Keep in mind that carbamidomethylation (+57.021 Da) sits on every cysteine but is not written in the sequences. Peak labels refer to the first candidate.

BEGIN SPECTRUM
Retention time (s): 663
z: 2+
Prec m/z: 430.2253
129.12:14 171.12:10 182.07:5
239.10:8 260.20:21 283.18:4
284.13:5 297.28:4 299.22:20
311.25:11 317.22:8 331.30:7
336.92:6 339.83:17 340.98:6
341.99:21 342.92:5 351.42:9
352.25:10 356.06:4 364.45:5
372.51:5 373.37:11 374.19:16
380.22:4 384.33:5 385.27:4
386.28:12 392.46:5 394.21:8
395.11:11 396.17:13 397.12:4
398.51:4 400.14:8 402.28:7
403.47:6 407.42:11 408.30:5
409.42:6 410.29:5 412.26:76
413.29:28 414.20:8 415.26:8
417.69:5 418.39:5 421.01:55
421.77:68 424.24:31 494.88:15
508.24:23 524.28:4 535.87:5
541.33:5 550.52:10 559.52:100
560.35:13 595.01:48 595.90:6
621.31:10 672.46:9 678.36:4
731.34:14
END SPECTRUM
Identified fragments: 182.07 (y1 +Y) | 239.10 (y2 +G) | 352.25 (y3 +L) | 731.34 (y7) | 508.24 (b5) | 621.31 (b6 +L) | 678.36 (b7 +G) | 339.83 (b7++) | 283.18 (b3-NH3) | 421.01 (parent-H2O++)
Proposed sequence: KGNAHLGY (very strong, 99%)
Explained intensity: 17% | Cleavages seen: 4 of 7 | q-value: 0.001 | Protein match: ADAMTS-like protein 2 (ADAMTSL2, Q86TH1) | Position in protein: 222-229 | Protein's organism: Homo sapiens | Order taken from the database: G2-H5

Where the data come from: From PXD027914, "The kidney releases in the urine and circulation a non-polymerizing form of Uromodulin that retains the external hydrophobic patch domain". The sample derives from Homo sapiens. Recorded for this sample: method: Orbitrap Fusion Lumos, chymotrypsin digest, CID. Protease used: chymotrypsin. Peptide fragmentation: CID. Fragment m/z values are accurate only to about 0.5.